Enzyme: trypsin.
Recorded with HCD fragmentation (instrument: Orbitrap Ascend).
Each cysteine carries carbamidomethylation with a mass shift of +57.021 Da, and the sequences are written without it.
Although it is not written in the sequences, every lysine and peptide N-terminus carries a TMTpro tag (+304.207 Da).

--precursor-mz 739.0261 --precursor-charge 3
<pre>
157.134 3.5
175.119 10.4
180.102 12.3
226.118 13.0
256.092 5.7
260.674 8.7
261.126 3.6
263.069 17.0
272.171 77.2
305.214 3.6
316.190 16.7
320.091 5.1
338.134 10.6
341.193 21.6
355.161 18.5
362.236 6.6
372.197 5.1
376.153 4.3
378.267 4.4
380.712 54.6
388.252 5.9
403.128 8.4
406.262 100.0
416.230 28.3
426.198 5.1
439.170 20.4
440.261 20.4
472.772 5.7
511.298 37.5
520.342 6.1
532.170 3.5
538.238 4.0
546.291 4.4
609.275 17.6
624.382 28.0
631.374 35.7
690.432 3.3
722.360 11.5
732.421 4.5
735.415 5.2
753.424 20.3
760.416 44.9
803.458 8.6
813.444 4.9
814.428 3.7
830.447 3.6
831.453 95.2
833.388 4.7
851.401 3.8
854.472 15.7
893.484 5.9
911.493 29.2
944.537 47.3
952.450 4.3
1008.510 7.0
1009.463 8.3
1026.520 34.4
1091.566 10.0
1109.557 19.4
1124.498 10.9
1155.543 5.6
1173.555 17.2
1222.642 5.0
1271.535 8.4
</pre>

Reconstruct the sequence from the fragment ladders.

Precursor at m/z 739.0261 and 3+, hence neutral mass 2214.056 Da.

y ladder (C-terminus first), start = water + proton (19.018):
y1 175.119: +156.101 = R
y2 272.171: +97.052 = P
y3 439.170: +166.999 = S(+79.97)
y4 538.238: +99.068 = V
y5 609.275: +71.037 = A
y6 722.360: +113.085 = L/I
y7 851.401: +129.041 = E
y8 952.450: +101.049 = T
y9 1009.463: +57.013 = G
y10 1124.498: +115.035 = D
y11 1271.535: +147.037 = M(+15.99)
Between the last y ion and the whole peptide (MH+): 943.53 = residues left unassigned

For the b series, read from the N-terminus and start from a proton (1.007):
b1 406.262: +405.255 = T with the terminal +304.21
b3 631.374: +225.112 = a mass that would fit P + Q
b4 760.416: +129.042 = E
b5 831.453: +71.037 = A
b6 944.537: +113.084 = L/I
b7 1091.566: +147.029 = M(+15.99)

Together the steps give T<225.112>EALM(+15.99)DGTELAVS(+79.97)PR, with each open stretch written as its mass. I and L are not distinguished.

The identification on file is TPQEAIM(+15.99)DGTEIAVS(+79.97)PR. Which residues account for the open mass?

225.112: PQ, 225.111 by calculation
Calculated mass 2214.056 Da; observed 2214.056 Da.

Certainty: high
Assigned peaks:
175.12  y1+
226.12  PQ internal
261.13  IM(+15.99) internal
263.07  M(+15.99)D internal
272.17  y2+
305.21  whole tag
320.09  M(+15.99)DG internal
341.19  y3-H3PO4+
355.16  PQE internal
376.15  IM(+15.99)D internal
378.27  a1+
406.26  b1+
426.20  PQEA internal
439.17  y3+
440.26  y4-H3PO4+
511.30  y5-H3PO4+
538.24  y4+
609.28  y5+
624.38  y6-H3PO4+
631.37  b3+
722.36  y6+
732.42  a4+
753.42  y7-H3PO4+
760.42  b4+
803.46  a5+
813.44  b5-H2O+
814.43  b5-NH3+
831.45  b5+
833.39  y7-H2O+
851.40  y7+
854.47  y8-H3PO4+
911.49  y9-H3PO4+
944.54  b6+
952.45  y8+
1009.46  y9+
1026.52  y10-H3PO4+
1091.57  b7+
1124.50  y10+
1173.56  y11-H3PO4+
1271.54  y11+